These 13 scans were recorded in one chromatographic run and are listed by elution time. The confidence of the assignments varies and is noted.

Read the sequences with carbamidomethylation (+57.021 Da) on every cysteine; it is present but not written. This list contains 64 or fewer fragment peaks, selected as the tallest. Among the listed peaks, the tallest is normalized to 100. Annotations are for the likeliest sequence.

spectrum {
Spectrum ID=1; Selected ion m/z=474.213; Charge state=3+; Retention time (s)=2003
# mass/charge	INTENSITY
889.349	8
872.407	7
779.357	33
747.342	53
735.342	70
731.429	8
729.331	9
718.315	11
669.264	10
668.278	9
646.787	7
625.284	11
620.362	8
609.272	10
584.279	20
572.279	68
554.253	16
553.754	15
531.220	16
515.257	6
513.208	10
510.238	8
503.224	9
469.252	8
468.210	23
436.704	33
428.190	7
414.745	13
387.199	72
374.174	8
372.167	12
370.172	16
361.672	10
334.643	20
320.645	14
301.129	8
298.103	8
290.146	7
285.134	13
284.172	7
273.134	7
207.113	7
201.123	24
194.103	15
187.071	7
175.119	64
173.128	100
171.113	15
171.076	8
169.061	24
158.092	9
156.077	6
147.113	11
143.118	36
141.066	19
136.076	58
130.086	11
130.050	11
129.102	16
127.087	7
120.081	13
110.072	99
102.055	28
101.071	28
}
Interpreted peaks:
175.119 y1 +R
290.146 y2 +D
387.199 y3 +P
194.103 y3(2+)
515.257 y4 +Q
572.279 y5 +G
735.342 y6 +Y
872.407 y7 +H
436.704 y7(2+)
510.238 y8(2+) +F
553.754 y9(2+) +S
646.787 y11(2+) +GQ[+0.9840]
370.172 y3-NH3
718.315 y6-NH3
428.190 y7-NH3(2+)
609.272 y10-H2O(2+)
169.061 b2-NH3
298.103 b3-NH3
531.220 b5-H2O
668.278 b6-H2O
669.264 b6-NH3
334.643 b6-H2O(2+)
889.349 b8-NH3
101.071 a1
158.092 a2
468.210 p-H2O(3+)
187.071 internal-GQ[+0.9840]
273.134 internal-HY-CO
285.134 internal-FH
301.129 internal-HY
372.167 internal-SFH
110.072 H immonium
120.081 F immonium
136.076 Y immonium
554.253 y9(2+) isotope
Best match: QGQ[+0.9840]SFHYGQPDR (prob. 0.75); alternatively Q[+0.9840]GQSFHYGQPDR (prob. 0.20)
The doubt is over which residue is modified.
Organism: Homo sapiens

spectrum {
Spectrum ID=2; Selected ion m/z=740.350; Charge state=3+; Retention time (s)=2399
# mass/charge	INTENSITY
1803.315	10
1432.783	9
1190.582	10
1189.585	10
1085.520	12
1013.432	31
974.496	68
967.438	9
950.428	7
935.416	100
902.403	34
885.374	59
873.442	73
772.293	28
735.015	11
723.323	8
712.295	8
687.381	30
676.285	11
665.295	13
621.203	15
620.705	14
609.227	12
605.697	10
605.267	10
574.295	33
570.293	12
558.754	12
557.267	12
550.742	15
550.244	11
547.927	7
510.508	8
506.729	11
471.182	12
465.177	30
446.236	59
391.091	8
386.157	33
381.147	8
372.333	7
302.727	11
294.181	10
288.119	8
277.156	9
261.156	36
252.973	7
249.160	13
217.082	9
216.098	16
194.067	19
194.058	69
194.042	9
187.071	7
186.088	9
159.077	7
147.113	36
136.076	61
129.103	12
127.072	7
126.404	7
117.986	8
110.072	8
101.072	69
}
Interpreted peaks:
147.113 y1 +K
261.156 y2 +N
446.236 y4 +GQ
574.295 y5 +Q
687.381 y6 +I
873.442 y8 +GE
974.496 y9 +T
1189.585 y11 +SQ
186.088 b2 +QG
902.403 b8
129.103 y1-H2O
557.267 y5-NH3
1085.520 y10-NH3
471.182 b5-H2O
609.227 b6-NH3
772.293 b7-NH3
386.157 b7-H2O(2+)
885.374 b8-NH3
1013.432 b9-NH3
506.729 b9-H2O(2+)
550.244 b10-H2O(2+)
550.742 b10-NH3(2+)
665.295 b12-NH3(2+)
101.072 a1
159.077 internal-TG
187.071 internal-GQ[+0.9840]
216.098 internal-QS
217.082 internal-Q[+0.9840]S
249.160 internal-YI-CO
277.156 internal-YI
288.119 internal-TGE
110.072 H immonium
136.076 Y immonium
1190.582 y11 isotope
Best match: QGQ[+0.9840]SSHYIQSQTGEIQGQNK (prob. 0.99)
Molecular formula: C91H143N29O36 | Organism: Homo sapiens

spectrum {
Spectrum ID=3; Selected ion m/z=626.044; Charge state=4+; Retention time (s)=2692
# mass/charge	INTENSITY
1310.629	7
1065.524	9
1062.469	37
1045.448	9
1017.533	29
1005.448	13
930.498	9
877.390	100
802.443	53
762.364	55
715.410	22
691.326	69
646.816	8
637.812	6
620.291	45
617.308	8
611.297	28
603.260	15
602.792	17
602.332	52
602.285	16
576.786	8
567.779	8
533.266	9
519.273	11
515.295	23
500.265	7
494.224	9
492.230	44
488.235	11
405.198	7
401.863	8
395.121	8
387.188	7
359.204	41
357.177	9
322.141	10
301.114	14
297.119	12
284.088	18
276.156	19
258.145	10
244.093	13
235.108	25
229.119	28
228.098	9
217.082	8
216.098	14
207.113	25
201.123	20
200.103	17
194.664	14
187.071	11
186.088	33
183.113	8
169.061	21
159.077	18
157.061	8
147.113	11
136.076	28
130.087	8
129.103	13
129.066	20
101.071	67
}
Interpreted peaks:
147.113 y1 +K
276.156 y2 +E
405.198 y3 +E
492.230 y4 +S
620.291 y5 +Q
691.326 y6 +A
762.364 y7 +A
877.390 y8 +D
1005.448 y9 +Q
1062.469 y10 +G
229.119 b2 +LD
357.177 b3 +Q
1065.524 b10
533.266 b10(2+)
576.786 b11(2+) +S
1310.629 b13 +SA
129.103 y1-H2O
130.087 y1-NH3
258.145 y2-H2O
387.188 y3-H2O
603.260 y5-NH3
494.224 y9-H2O(2+)
1045.448 y10-NH3
567.779 b11-H2O(2+)
611.297 b12-H2O(2+)
646.816 b13-H2O(2+)
201.123 a2
159.077 internal-SA
186.088 internal-QG
187.071 internal-DA
200.103 internal-AQ
216.098 internal-QS
217.082 internal-SE
244.093 internal-DQ
301.114 internal-DQG
101.071 Q immonium
Best match: LDQGNLHTSVSSAQGQDAAQSEEK via the M+1 peak (prob. 0.90)
Molecular formula: C100H162N32O43 | Organism: Homo sapiens

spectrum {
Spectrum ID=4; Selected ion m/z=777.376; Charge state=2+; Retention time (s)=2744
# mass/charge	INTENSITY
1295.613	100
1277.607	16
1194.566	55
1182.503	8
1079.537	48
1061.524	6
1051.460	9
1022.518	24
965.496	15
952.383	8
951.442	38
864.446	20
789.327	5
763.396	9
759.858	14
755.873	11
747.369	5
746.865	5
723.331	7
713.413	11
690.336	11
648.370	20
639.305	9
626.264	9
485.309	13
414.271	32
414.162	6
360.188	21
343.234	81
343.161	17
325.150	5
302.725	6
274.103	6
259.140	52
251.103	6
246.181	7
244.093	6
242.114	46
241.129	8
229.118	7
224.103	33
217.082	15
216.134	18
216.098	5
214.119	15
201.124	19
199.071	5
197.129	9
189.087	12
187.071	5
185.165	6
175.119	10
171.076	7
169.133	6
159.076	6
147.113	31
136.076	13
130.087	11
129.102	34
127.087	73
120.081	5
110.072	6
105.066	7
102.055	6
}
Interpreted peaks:
147.113 y1 +K
246.181 y2 +V
343.234 y3 +P
414.271 y4 +A
485.309 y5 +A
648.370 y6 +Y
763.396 y7 +D
864.446 y8 +T
965.496 y9 +T
1022.518 y10 +G
1079.537 y11 +G
1194.566 y12 +D
1295.613 y13 +T
259.140 b2 +[+43.0058]-SK
360.188 b3 +T
129.102 y1-H2O
130.087 y1-NH3
1061.524 y11-H2O
1277.607 y13-H2O
639.305 y13-H2O(2+)
241.129 b2-H2O
242.114 b2-NH3
343.161 b3-NH3
159.076 internal-GT
169.133 internal-PV-CO
189.087 internal-TD-CO
197.129 internal-PV
199.071 internal-TD-H2O
216.098 internal-GGT
217.082 internal-TD
274.103 internal-TDG
136.076 Y immonium
Best match: [+43.0058]-SKTDGGTTDYAAPVK (prob. 0.95)
Molecular formula: C65H104N18O26 | Organism: Homo sapiens

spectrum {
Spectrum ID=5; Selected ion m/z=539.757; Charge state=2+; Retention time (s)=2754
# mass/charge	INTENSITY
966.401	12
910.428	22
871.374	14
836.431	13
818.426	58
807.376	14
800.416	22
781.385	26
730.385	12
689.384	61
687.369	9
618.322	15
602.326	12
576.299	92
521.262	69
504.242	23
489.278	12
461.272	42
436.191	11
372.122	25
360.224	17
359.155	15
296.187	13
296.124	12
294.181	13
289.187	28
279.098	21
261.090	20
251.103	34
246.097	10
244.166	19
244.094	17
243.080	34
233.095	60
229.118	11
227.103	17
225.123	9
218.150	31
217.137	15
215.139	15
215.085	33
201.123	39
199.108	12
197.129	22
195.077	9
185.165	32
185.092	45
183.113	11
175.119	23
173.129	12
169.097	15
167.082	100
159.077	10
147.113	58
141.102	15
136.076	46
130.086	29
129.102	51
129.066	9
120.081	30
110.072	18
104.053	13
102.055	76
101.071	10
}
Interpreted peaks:
147.113 y1 +K
218.150 y2 +A
289.187 y3 +A
360.224 y4 +A
461.272 y5 +T
576.299 y6 +D
689.384 y7 +L
818.426 y8 +E
261.090 b2 +Q[+0.9840]M
129.102 y1-H2O
130.086 y1-NH3
201.123 y2-NH3
800.416 y8-H2O
243.080 b2-H2O
372.122 b3-H2O
102.055 a1
233.095 a2
229.118 internal-LD
359.155 internal-DTAA
104.053 M immonium
Best match: Q[+0.9840]MELDTAAAK (prob. 0.99)
Molecular formula: C44H75N11O18S | Organism: Homo sapiens

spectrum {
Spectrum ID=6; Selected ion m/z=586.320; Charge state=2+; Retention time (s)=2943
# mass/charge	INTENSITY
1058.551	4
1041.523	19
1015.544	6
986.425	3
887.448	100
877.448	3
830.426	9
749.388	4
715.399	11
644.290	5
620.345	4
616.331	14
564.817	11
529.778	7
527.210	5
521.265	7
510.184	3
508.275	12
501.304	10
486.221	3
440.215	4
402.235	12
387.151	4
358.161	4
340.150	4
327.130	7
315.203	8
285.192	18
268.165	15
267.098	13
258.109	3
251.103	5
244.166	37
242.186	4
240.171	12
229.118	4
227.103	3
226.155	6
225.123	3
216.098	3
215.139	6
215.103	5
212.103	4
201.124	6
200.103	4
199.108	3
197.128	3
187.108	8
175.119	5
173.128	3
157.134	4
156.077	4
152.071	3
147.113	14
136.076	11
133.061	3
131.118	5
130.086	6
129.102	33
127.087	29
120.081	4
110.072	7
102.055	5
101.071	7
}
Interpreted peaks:
147.113 y1 +K
244.166 y2 +P
315.203 y3 +A
402.235 y4 +S
501.304 y5 +V
616.331 y6 +D
715.399 y7 +V
830.426 y8 +D
887.448 y9 +G
1015.544 y10 +K
508.275 y10(2+)
285.192 b2 +[+43.0058]-IK
130.086 y1-NH3
226.155 y2-H2O
268.165 b2-NH3
440.215 b4-NH3
129.102 a1
187.108 internal-VS
215.103 internal-DV
387.151 internal-GDVD
Best match: [+43.0058]-IKGDVDVSAPK (prob. 0.99)
Molecular formula: C50H86N14O18 | Organism: Homo sapiens

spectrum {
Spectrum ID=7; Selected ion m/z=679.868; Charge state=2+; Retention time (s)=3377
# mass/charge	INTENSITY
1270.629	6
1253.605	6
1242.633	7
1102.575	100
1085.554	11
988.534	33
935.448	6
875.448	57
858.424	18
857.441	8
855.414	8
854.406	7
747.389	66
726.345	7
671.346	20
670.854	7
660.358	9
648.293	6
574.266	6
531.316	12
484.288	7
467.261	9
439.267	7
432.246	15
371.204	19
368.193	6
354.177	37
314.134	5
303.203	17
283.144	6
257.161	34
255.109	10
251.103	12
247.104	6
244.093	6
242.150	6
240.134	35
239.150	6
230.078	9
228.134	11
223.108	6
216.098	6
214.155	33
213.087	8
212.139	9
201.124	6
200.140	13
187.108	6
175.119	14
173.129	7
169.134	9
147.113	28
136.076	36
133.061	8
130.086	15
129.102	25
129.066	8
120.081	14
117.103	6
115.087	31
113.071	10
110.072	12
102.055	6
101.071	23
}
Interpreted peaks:
147.113 y1 +K
303.203 y3 +GV
432.246 y4 +E
531.316 y5 +V
660.358 y6 +E
747.389 y7 +S
875.448 y8 +Q
988.534 y9 +L
1102.575 y10 +N
257.161 b2 +VR[+0.9840]
371.204 b3 +N
484.288 b4 +L
129.102 y1-H2O
130.086 y1-NH3
857.441 y8-H2O
858.424 y8-NH3
1085.554 y10-NH3
1242.633 y11-NH3
239.150 b2-H2O
240.134 b2-NH3
354.177 b3-NH3
467.261 b4-NH3
200.140 internal-NL-CO
214.155 internal-LQ-CO
216.098 internal-QS
228.134 internal-NL
242.150 internal-LQ
101.071 Q immonium
102.055 E immonium
Best match: VR[+0.9840]NLQSEVEGVK (prob. 0.99)
Molecular formula: C57H99N17O21 | Organism: Homo sapiens

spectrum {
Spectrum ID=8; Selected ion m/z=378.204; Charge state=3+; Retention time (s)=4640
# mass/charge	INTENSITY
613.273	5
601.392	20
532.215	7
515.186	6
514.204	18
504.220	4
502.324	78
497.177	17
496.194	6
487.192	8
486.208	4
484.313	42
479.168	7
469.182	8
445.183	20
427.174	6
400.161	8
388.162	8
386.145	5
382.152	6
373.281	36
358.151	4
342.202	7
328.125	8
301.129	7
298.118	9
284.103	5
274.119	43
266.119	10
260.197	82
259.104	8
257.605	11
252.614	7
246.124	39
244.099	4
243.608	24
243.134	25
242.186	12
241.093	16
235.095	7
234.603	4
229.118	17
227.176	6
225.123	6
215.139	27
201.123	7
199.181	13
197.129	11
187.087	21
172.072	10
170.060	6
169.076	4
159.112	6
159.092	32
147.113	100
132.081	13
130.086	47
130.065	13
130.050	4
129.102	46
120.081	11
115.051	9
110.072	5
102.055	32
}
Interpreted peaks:
147.113 y1 +K
260.197 y2 +L
373.281 y3 +I
502.324 y4 +E
601.392 y5 +V
274.119 b2 +SW
388.162 b3 +N
445.183 b4 +G
532.215 b5 +S
129.102 y1-H2O
130.086 y1-NH3
242.186 y2-H2O
484.313 y4-H2O
427.174 b4-H2O
514.204 b5-H2O
515.186 b5-NH3
613.273 b6-H2O
246.124 a2
504.220 a5
172.072 internal-NG
199.181 internal-IL-CO
201.123 internal-VE-CO
215.139 internal-EI-CO
225.123 internal-EI-H2O
227.176 internal-IL
229.118 internal-VE
241.093 internal-NGS-H2O
243.134 internal-EI
259.104 internal-NGS
301.129 internal-WN
342.202 internal-VEI
358.151 internal-WNG
102.055 E immonium
159.092 W immonium
Best match: SWNGSVEILK (prob. 0.99)
Molecular formula: C51H81N13O16 | Organism: Homo sapiens

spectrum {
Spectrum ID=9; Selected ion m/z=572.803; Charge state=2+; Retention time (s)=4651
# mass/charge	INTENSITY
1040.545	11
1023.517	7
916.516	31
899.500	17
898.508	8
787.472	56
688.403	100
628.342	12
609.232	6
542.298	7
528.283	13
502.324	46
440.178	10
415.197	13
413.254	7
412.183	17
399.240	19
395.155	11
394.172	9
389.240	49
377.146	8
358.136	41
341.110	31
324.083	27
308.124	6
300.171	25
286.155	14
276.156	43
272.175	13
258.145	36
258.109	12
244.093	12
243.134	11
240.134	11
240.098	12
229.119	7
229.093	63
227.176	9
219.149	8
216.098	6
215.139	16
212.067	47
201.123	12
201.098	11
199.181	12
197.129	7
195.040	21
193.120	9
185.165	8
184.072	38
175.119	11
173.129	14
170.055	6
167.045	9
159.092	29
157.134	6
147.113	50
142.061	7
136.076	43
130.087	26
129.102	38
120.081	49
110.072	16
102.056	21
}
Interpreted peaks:
147.113 y1 +K
276.156 y2 +Q[+0.9840]
389.240 y3 +I
502.324 y4 +L
688.403 y5 +W
787.472 y6 +V
916.516 y7 +E
229.093 b2 +NN
358.136 b3 +E
129.102 y1-H2O
130.087 y1-NH3
258.145 y2-H2O
898.508 y7-H2O
212.067 b2-NH3
341.110 b3-NH3
440.178 b4-NH3
201.098 a2
199.181 internal-LI-CO
201.123 internal-EV-CO
215.139 internal-IQ[+0.9840]-CO
216.098 internal-NE-CO
227.176 internal-LI
229.119 internal-EV
243.134 internal-IQ[+0.9840]
244.093 internal-NE
272.175 internal-WL-CO
286.155 internal-VW
300.171 internal-WL
399.240 internal-VWL
413.254 internal-WLI
415.197 internal-EVW
528.283 internal-EVWL
542.298 internal-WLIQ[+0.9840]
102.056 E immonium
159.092 W immonium
Best match: NNEVWLIQ[+0.9840]K (prob. 0.99)
Molecular formula: C52H81N13O16 | Organism: Homo sapiens

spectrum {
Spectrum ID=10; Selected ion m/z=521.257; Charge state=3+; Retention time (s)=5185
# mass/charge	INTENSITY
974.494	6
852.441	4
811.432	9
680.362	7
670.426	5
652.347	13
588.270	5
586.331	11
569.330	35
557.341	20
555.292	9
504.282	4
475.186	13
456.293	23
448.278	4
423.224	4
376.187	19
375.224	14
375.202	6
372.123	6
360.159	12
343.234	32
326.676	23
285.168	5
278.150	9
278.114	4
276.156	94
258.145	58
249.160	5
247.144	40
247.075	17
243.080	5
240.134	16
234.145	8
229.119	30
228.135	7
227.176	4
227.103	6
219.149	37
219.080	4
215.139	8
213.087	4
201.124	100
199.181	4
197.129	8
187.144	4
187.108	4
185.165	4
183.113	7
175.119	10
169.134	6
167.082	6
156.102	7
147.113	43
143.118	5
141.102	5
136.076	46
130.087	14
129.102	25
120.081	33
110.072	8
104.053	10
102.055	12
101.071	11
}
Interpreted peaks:
147.113 y1 +K
343.234 y3 +PV
569.330 y5 +PE
285.168 y5(2+)
811.432 y7 +NQ
974.494 y8 +Y
229.119 b2 +DI
360.159 b3 +M
475.186 b4 +D
588.270 b5 +L
129.102 y1-H2O
130.087 y1-NH3
680.362 y6-NH3
201.124 a2
423.224 internal-PEPV
101.071 Q immonium
102.055 E immonium
104.053 M immonium
136.076 Y immonium
Best match: DIMDLYNQPEPVK (prob. 0.99)
Molecular formula: C69H108N16O23S | Organism: Homo sapiens

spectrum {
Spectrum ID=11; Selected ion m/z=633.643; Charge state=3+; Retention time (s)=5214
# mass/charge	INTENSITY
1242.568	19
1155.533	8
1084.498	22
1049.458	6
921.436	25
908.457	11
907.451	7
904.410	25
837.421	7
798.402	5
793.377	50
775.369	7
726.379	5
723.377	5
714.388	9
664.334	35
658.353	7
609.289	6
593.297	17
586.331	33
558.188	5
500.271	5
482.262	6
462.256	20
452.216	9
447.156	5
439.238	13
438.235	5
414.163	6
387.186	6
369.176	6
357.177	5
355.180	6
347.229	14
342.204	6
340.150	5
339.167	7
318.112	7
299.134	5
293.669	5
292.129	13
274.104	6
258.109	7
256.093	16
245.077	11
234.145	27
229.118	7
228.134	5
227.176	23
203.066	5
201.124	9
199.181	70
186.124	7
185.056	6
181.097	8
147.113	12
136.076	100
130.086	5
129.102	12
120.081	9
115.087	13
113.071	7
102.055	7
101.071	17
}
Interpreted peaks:
147.113 y1 +K
234.145 y2 +S
347.229 y3 +I
462.256 y4 +D
593.297 y5 +M
664.334 y6 +A
793.377 y7 +E
921.436 y8 +Q
1084.498 y9 +Y
1155.533 y10 +A
1242.568 y11 +S
227.176 b2 +II
342.204 b3 +D
500.271 b5 +SA
129.102 y1-H2O
130.086 y1-NH3
775.369 y7-H2O
904.410 y8-NH3
452.216 y8-H2O(2+)
482.262 b5-H2O
726.379 b7-H2O
798.402 b8-NH3
609.289 b11-H2O(2+)
199.181 a2
185.056 internal-DS-H2O
201.124 internal-IS
203.066 internal-DS
229.118 internal-ID
256.093 internal-DSA-H2O
258.109 internal-QE
274.104 internal-DSA
292.129 internal-YQ
318.112 internal-AMD
387.186 internal-IDSA
447.156 internal-EAMD
101.071 Q immonium
102.055 E immonium
136.076 Y immonium
Best match: IIDSAR[+0.9840]SAYQEAMDISK (prob. 0.99)
Molecular formula: C80H131N21O30S | Organism: Homo sapiens

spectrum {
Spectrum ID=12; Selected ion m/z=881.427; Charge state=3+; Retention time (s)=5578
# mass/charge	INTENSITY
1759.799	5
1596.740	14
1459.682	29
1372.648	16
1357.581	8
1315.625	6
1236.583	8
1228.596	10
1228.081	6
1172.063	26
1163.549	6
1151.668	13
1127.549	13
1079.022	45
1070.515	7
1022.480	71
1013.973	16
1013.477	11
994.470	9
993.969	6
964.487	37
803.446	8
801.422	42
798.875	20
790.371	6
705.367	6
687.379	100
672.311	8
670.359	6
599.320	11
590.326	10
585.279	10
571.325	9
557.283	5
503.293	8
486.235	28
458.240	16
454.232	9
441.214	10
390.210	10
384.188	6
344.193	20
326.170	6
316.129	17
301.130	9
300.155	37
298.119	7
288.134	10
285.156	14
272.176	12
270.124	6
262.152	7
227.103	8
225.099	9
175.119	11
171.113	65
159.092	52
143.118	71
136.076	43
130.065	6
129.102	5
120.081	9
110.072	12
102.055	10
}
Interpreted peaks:
175.119 y1 +R
262.152 y2 +S
993.969 y17(2+)
1022.480 y18(2+) +G
1079.022 y19(2+) +I
1172.063 y20(2+) +W
1236.583 y21(2+) +E
171.113 b2 +GL
300.155 b3 +E
486.235 b4 +W
599.320 b5 +I
1013.477 y18-H2O(2+)
1013.973 y18-NH3(2+)
1070.515 y19-NH3(2+)
1163.549 y20-NH3(2+)
1228.081 y21-NH3(2+)
143.118 a2
458.240 a4
571.325 a5
288.134 internal-EW-CO
298.119 internal-EW-H2O
316.129 internal-EW
102.055 E immonium
136.076 Y immonium
159.092 W immonium
994.470 y17(2+) isotope
Best match: GLEWIGSIYYSGSTYYN[+0.9840]PSLKSR (prob. 0.90)
Molecular formula: C122H176N28O38 | Organism: Homo sapiens

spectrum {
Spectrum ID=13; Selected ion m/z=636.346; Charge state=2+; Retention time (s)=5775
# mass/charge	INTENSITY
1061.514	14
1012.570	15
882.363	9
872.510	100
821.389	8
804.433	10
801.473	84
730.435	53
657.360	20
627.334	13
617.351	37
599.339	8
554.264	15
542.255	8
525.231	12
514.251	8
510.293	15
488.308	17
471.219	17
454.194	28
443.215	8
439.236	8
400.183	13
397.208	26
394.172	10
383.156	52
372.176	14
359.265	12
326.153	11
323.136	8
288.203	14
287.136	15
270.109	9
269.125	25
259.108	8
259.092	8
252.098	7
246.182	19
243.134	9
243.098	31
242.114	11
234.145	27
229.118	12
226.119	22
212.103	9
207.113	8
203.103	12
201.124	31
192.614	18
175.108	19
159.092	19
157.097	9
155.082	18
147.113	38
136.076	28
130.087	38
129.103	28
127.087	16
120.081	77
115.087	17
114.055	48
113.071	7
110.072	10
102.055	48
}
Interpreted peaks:
147.113 y1 +K
246.182 y2 +V
359.265 y3 +L
488.308 y4 +E
617.351 y5 +E
730.435 y6 +L
801.473 y7 +A
872.510 y8 +A
129.103 y1-H2O
130.087 y1-NH3
599.339 y5-H2O
372.176 internal-LEE
443.215 internal-ALEE
102.055 E immonium
Best match: [+43.0058]-AERAALEELVK (prob. 0.90)
Molecular formula: C54H94N16O19 | Organism: Homo sapiens

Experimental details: Organism of origin: Homo sapiens. Protease: trypsin. Which fragmentation method? HCD.